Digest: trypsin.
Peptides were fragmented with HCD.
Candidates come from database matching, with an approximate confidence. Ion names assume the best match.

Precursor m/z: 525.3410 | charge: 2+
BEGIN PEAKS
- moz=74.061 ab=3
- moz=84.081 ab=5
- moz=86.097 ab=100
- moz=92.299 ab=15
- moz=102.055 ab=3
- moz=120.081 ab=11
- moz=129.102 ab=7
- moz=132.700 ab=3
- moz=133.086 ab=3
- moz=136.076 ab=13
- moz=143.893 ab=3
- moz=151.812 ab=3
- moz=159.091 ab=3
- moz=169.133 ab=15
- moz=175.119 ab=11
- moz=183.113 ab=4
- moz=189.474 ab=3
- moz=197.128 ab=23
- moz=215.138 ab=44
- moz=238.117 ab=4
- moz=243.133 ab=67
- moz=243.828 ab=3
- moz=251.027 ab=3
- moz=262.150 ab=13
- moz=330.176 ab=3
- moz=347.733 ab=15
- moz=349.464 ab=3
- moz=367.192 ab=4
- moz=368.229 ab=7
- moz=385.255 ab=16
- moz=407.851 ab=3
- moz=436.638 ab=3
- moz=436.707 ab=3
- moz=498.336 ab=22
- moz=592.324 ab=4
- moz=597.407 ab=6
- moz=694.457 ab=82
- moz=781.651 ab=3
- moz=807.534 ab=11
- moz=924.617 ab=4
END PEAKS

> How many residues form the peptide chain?
9 residues long.

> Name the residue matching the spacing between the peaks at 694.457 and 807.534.
The spacing of 113.077 matches leucine or isoleucine (L/I), whose residue mass is 113.084.

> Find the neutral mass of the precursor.
In daltons, 1048.667, from (m/z − 1.00728) × 2.

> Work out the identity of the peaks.
y1 +R (175.119) | y3 +PL (385.255) | y4 +L (498.336) | y5 +V (597.407) | y6 +P (694.457) | y6 2+ (347.733) | y7 +I (807.534) | b2 +IE (243.133) | y3-NH3 (368.229) | a2 (215.138) | PV-CO internal (169.133) | PV internal (197.128) | immonium L/I (86.097) | immonium E (102.055)

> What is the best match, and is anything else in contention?
IEIPVLPLR
Probability correct: 99%

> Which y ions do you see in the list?
y1, y3, y4, y5, y6 and y7.